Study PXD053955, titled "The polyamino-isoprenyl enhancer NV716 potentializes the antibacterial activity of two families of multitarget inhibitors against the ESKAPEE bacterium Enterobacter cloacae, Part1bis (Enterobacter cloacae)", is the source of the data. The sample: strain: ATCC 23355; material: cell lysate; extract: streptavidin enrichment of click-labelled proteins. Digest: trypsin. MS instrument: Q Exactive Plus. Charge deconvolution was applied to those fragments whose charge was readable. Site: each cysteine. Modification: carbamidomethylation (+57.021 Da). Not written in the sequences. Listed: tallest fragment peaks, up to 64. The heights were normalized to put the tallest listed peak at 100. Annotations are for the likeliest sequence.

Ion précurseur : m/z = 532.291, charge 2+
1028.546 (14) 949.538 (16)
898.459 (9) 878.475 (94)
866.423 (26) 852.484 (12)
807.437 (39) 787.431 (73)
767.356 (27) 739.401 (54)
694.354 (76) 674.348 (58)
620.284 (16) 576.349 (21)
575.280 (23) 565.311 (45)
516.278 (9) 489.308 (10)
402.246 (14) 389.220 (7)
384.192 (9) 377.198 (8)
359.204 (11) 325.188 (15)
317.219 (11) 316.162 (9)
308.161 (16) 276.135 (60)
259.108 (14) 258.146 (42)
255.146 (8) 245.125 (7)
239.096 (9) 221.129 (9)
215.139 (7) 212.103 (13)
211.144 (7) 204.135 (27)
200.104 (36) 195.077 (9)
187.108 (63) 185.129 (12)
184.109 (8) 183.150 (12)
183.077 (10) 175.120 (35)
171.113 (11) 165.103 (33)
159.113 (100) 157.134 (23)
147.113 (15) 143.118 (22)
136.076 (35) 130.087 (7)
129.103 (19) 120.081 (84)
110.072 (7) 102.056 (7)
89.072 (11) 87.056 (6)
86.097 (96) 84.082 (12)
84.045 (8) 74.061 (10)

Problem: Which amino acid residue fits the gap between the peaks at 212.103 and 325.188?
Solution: The distance between the peaks is 113.085, which fits the residue mass of leucine or isoleucine (L/I), 113.084.

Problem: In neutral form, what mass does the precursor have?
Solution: Multiplying (m/z − 1.00728) by 2 gives a neutral mass of 1062.567 Da.

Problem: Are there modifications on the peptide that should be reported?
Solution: None to report.

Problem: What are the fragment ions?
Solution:
147.113  y1 +K
204.135  y2 +G
317.219  y3 +I
489.308  y5 +TA
739.401  y7 +YS
852.484  y8 +L
949.538  y9 +P
212.103  b2 +NP
325.188  b3 +L
575.280  b5 +YS
129.103  y1-H2O
130.087  y1-NH3
187.108  y2-NH3
195.077  b2-NH3
308.161  b3-NH3
87.056  a1
184.109  a2
74.061  immonium T
84.082  immonium K-NH3
86.097  immonium L/I
136.076  immonium Y

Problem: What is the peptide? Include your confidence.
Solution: NPLYSTAIGK 0.99

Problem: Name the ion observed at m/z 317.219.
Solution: m/z 317.219: y3, the last 3 residues (IGK), charge 1+.

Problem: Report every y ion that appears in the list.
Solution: y1, y2, y3, y5, y7, y8 and y9.

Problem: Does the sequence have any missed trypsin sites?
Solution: Missed sites: 0.

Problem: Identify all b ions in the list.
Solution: b2, b3 and b5.